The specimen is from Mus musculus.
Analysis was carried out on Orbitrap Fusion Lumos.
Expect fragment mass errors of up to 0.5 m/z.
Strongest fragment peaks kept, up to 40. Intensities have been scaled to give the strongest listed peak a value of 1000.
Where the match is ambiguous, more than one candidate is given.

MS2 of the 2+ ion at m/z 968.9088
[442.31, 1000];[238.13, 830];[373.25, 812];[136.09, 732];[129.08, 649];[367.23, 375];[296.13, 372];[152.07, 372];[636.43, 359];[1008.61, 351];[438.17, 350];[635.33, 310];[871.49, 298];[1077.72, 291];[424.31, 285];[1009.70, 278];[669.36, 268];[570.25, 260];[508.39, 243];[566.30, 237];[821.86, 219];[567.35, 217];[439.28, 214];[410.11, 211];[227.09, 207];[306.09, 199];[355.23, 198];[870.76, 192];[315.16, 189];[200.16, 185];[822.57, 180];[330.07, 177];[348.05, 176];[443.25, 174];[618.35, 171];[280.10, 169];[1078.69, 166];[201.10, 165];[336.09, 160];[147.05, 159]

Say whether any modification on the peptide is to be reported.
Yes, it bears phosphorylation on S1, phosphorylation on S7 and phosphorylation on S13.

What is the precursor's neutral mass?
With 1.00728 as the proton mass, (m/z − 1.00728) × 2 = 1935.803 Da.

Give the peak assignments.
- 147.05: y_1
- 373.25: y_3
- 336.09: b_3
- 635.33: b_11++
- 129.08: y_1-H2O
- 355.23: y_3-H2O
- 442.31: y_4-H3PO4
- 570.25: y_5-H3PO4
- 669.36: y_6-H3PO4
- 1008.61: y_9-H3PO4
- 238.13: b_3-H3PO4
- 367.23: b_4-H3PO4
- 438.17: b_5-H3PO4
- 566.30: b_6-H3PO4
- 443.25: y_4-H3PO4 isotope

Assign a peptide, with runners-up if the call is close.
S[Phospho]PAEAKS[Phospho]PIEVKS[Phospho]PEK
Confidence: 99%

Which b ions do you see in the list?
b3 and b11.

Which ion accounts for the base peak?
Ion: y_4-H3PO4. m/z: 442.31. Corresponds to the last 4 residues (SPEK), charge 1+ after loss of phosphoric acid.